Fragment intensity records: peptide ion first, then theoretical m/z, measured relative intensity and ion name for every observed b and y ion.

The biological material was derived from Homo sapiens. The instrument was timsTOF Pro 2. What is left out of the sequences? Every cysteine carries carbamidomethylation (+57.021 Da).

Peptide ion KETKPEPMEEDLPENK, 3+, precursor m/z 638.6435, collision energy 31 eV
244.13	526	y4++
258.14	765	b2
261.16	327	y2
292.67	575	b5++
357.20	508	b6++
359.19	486	b3
390.20	685	y3
405.72	385	b7++
422.71	504	y7++
471.24	279	b8++
487.23	526	y8++
487.25	654	y4
487.29	407	b4
535.76	690	b9++
600.28	725	b10++
600.34	999	y5
601.27	575	y10++
657.80	455	b11++
713.38	376	b6
714.32	261	y12++
714.34	371	b12++
715.36	358	y6
827.39	438	b14++
828.89	411	y14++
844.40	464	y7
884.41	469	b15++
893.41	553	y15++
941.48	407	b8
973.45	345	y8
1070.52	265	b9
1104.49	345	y9
1199.56	203	b10
1201.54	305	y10
1427.64	376	y12
1427.67	340	b12

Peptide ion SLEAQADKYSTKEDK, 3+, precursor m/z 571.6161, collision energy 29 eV
201.12	538	b2
262.14	394	y2
330.17	288	b3
391.18	356	y3
499.76	454	y8++
519.28	272	y4
529.26	254	b5
557.27	284	y9++
592.79	189	y10++
600.30	344	b6
620.33	144	y5
656.82	412	y11++
692.34	568	y12++
707.36	371	y6
756.86	999	y13++
783.87	538	b14++
813.40	314	y14++
870.42	401	y7
998.52	83	y8
1093.52	314	b10
1113.54	185	y9

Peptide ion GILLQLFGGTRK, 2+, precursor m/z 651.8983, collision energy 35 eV
284.20	482	b3
397.28	190	b4
404.26	175	y3
461.28	145	y4
518.30	449	y5
525.34	278	b5
638.42	183	b6
665.37	999	y6
778.46	283	y7
842.51	115	b8
899.53	120	b9
906.52	384	y8
1019.60	299	y9
1132.68	145	y10
1156.68	148	b11

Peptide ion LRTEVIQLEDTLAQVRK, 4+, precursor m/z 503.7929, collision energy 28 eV
301.19	612	y5++
402.28	623	y3
500.28	999	b4
530.29	786	y9++
586.84	808	y10++
599.35	337	b5
601.38	354	y5
707.41	163	y12++
712.44	466	b6
714.46	432	y6
840.49	500	b7
855.48	123	b15++
930.54	219	y8
1059.58	185	y9

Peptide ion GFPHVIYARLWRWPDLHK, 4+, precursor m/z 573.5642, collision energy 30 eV
397.26	749	y3
476.26	856	y7++
538.28	999	b5
569.30	749	y8++
609.34	143	y5
795.41	378	y6
814.42	328	b7
877.49	528	y13++
927.02	814	y14++
948.00	606	b15++
995.55	735	y15++

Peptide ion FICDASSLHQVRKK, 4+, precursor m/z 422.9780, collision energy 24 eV
398.25	281	y6++
421.19	140	b3
431.31	268	y3
454.79	376	y7++
498.31	483	y8++
530.38	281	y4
536.22	409	b4
541.83	458	y9++
577.34	458	y10++
634.86	475	y11++
658.44	405	y5
714.87	999	y12++
795.49	289	y6
995.61	227	y8
1082.64	413	y9

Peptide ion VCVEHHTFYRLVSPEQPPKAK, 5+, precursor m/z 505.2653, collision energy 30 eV
359.17	434	b3
443.30	820	y4
447.76	999	y8++
488.22	500	b4
540.35	934	y5
597.35	761	y11++
625.28	434	b5
668.41	708	y6
721.85	280	b11++
762.34	262	b6
797.45	446	y7
814.90	797	b13++
927.95	399	b15++

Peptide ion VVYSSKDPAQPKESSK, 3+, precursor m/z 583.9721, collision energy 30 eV
607.82	999	y11++
675.37	658	y6
694.85	983	y13++
776.39	953	y14++
779.39	465	b7
802.40	720	b15++
874.46	867	y8
971.52	697	y9

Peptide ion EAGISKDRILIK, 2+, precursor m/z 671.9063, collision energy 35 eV
260.20	790	y2
371.19	999	b4
373.28	649	y3
458.22	902	b5
642.47	529	y5
701.35	537	b7
757.49	581	y6
857.45	418	b8
885.59	75	y7
970.53	611	b9
972.62	470	y8
1083.62	760	b10
1142.73	239	y10
1196.70	373	b11
1213.76	410	y11

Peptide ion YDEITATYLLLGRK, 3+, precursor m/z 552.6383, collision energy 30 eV
279.10	576	b2
360.24	822	y3
408.14	538	b3
431.78	841	y7++
473.32	341	y4
482.30	677	y8++
568.35	999	y10++
586.40	727	y5
624.89	784	y11++
689.41	708	y12++
693.31	424	b6
699.49	677	y6
746.92	664	y13++
755.40	190	b13++
794.36	809	b7
862.55	487	y7
957.42	392	b8
963.60	519	y8
1034.64	461	y9
1135.68	379	y10

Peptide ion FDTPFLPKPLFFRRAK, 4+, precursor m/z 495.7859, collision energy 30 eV
263.10	303	b2
374.25	310	y3
461.20	167	b4
469.29	204	y7++
517.82	744	y8++
581.86	279	y9++
608.27	64	b5
630.39	999	y10++
677.42	110	y5
686.93	498	y11++
725.89	217	b12++
760.47	490	y12++
808.99	294	y13++
1034.63	211	y8
1043.56	22	b9

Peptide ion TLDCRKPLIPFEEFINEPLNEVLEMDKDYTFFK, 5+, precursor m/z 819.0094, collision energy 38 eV
294.18	346	y2
441.25	393	y3
542.30	314	y4
549.31	379	b9++
597.78	130	y9++
646.30	361	b5
662.30	353	y10++
718.84	296	y11++
735.89	595	b12++
768.38	501	y12++
774.39	335	b6
800.41	681	b13++
820.39	263	y6
832.90	353	y13++
871.45	97	b7
873.95	523	b14++
889.92	544	y14++
930.49	408	b15++
946.46	231	y15++
984.53	213	b8
987.51	458	b16++
994.99	999	y16++
1052.03	624	b17++
1059.51	494	y17++
1063.51	151	y8
1097.61	411	b9
1116.53	613	y18++
1157.10	343	b19++
1194.55	36	y9
1246.61	180	y20++
1323.59	317	y10
1436.68	397	y11
1664.79	79	y13

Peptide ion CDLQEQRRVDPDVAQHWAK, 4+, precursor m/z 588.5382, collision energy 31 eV
276.06	532	b2
370.70	999	y6++
389.15	508	b3
404.23	591	y3
420.23	757	y7++
477.74	692	y8++
526.27	296	y9++
541.29	751	y4
583.78	751	y10++
593.29	573	b9++
650.81	733	b10++
669.35	993	y5
740.38	485	y6
756.85	987	b12++
806.38	627	b13++
841.90	816	b14++
853.45	455	y14++
905.93	591	b15++
974.46	561	b16++
1051.53	431	y9
1067.50	762	b17++
1397.66	538	b11